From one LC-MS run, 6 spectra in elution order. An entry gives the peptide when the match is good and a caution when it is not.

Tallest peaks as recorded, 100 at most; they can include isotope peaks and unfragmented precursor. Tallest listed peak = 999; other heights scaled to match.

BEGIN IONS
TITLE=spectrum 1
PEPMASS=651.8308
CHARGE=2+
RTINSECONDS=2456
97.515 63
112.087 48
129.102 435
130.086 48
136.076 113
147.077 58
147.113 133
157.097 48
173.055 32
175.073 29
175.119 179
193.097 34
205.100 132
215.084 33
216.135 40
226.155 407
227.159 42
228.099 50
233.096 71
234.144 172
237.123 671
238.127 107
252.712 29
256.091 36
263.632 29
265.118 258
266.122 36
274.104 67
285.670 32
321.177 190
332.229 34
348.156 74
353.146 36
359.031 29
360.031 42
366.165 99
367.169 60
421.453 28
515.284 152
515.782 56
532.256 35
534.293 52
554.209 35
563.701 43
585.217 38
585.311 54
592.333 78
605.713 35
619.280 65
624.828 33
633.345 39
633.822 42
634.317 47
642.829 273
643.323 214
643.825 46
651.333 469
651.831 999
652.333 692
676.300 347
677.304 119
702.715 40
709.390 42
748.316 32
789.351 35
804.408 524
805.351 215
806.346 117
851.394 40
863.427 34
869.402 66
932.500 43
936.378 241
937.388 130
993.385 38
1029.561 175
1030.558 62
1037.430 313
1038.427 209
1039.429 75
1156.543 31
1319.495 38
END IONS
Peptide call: no reliable match

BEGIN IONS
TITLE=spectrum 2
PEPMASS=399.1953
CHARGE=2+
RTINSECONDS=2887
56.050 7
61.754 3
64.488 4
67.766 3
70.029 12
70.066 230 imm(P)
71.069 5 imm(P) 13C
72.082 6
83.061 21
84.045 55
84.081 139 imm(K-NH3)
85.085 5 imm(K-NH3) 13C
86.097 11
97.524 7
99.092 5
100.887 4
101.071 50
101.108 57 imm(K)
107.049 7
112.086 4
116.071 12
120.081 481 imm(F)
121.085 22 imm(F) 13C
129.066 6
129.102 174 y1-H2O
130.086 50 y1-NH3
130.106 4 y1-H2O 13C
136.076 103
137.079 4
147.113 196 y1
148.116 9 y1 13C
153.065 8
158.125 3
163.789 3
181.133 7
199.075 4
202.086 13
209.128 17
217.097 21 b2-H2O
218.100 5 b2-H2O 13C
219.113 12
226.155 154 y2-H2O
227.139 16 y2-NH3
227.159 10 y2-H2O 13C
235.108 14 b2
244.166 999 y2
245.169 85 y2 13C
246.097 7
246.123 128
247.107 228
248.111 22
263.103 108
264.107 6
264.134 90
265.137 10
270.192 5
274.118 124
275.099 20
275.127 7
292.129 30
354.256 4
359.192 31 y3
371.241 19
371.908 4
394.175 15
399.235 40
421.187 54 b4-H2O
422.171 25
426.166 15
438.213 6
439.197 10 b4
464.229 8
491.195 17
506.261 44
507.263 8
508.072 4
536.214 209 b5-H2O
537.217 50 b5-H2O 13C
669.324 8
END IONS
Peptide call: SFFGDPK
Confidence in the match: 40%
Competing matches: SFGFDPK (prob. 5%)
The order of two neighbouring residues is in doubt.

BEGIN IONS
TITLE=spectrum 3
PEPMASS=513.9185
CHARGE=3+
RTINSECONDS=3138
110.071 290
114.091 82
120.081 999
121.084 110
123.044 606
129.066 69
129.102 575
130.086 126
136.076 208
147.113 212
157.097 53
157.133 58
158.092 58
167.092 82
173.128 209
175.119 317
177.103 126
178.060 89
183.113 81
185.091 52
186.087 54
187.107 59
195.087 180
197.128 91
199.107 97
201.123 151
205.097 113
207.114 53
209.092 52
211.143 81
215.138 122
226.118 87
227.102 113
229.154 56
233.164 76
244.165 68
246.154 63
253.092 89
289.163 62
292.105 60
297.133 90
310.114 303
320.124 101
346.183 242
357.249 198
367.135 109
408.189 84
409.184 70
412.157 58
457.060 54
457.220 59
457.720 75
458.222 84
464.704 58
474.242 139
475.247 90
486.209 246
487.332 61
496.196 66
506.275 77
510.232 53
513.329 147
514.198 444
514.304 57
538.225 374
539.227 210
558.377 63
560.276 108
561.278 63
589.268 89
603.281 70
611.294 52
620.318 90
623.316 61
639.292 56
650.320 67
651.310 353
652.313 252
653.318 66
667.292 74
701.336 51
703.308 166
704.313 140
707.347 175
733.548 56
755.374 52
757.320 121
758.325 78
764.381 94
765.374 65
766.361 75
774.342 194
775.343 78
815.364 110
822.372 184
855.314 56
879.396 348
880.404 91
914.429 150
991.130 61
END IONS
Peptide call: no peptide assigned

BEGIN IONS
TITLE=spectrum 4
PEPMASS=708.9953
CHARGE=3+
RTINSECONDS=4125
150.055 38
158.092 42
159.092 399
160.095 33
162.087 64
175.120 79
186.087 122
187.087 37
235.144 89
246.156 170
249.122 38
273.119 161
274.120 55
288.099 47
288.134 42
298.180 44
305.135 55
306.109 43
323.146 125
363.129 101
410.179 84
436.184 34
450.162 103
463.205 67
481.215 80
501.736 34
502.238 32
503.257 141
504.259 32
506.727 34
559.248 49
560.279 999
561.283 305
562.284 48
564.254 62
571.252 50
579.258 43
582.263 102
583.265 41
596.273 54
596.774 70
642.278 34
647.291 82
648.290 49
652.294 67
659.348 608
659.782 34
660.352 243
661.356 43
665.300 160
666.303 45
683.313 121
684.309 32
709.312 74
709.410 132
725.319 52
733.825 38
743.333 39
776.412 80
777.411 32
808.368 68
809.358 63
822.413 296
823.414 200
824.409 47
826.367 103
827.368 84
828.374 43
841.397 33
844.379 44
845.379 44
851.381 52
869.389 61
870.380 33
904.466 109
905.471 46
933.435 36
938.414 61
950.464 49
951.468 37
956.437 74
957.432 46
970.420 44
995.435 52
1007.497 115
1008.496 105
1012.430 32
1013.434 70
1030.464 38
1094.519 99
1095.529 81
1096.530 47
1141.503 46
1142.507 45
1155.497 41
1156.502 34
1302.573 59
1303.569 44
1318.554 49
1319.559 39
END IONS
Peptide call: no reliable match

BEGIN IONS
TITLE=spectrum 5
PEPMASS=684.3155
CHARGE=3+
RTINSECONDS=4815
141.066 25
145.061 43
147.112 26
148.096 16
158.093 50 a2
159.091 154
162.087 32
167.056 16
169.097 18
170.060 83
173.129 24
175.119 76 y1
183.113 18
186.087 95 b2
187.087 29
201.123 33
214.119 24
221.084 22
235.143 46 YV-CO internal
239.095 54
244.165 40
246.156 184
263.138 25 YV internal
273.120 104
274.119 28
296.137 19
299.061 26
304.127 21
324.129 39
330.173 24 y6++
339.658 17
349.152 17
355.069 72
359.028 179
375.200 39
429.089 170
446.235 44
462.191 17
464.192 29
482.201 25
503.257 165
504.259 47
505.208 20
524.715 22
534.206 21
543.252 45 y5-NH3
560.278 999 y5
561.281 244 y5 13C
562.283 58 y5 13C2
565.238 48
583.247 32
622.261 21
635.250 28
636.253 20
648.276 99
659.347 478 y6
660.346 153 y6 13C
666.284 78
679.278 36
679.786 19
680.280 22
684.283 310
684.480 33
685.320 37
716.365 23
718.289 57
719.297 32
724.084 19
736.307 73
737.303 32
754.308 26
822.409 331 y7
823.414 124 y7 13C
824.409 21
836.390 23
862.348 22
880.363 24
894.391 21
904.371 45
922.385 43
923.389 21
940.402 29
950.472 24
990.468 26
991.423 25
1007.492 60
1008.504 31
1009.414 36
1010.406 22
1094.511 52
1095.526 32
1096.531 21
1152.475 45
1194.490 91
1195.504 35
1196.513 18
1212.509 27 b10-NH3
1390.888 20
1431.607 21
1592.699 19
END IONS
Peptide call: ANEMYKFM[Oxidation]TPYVSSNPR
Confidence in the match: 45%
Competing matches: ANEM[Oxidation]YKFMTPYVSSNPR (prob. 20%)
Positional isomers that this scan does not fully resolve.

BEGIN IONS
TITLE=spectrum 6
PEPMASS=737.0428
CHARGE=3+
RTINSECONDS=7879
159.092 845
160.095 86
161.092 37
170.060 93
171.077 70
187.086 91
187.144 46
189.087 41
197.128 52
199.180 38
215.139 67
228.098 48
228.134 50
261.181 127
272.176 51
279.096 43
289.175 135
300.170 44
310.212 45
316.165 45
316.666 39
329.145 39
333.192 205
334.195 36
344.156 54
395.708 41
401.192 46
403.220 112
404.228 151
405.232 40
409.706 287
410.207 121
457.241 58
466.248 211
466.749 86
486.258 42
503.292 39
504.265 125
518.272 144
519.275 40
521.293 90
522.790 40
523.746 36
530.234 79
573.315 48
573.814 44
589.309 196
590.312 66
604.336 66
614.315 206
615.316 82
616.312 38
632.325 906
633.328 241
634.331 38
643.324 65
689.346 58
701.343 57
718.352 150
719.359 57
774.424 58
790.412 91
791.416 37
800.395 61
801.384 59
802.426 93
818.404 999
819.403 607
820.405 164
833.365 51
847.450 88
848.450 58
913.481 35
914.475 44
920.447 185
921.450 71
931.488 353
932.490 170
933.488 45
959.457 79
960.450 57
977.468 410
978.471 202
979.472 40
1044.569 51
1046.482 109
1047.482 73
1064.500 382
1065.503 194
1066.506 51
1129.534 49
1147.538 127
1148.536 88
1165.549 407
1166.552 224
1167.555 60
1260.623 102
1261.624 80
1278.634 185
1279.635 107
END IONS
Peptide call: unassigned

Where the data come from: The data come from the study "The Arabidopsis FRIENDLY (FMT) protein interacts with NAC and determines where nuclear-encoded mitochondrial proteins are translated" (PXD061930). Organism(s): Arabidopsis thaliana. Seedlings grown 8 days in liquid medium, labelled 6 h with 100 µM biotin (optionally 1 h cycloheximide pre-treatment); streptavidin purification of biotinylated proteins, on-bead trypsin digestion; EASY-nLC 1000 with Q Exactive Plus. Experimental condition: material: seedlings; time: 8 days growth, 6 h biotin labelling; medium: liquid medium; extract: streptavidin-purified biotinylated proteins, on-bead trypsin digest. The protease here was trypsin. Measured on Q Exactive Plus.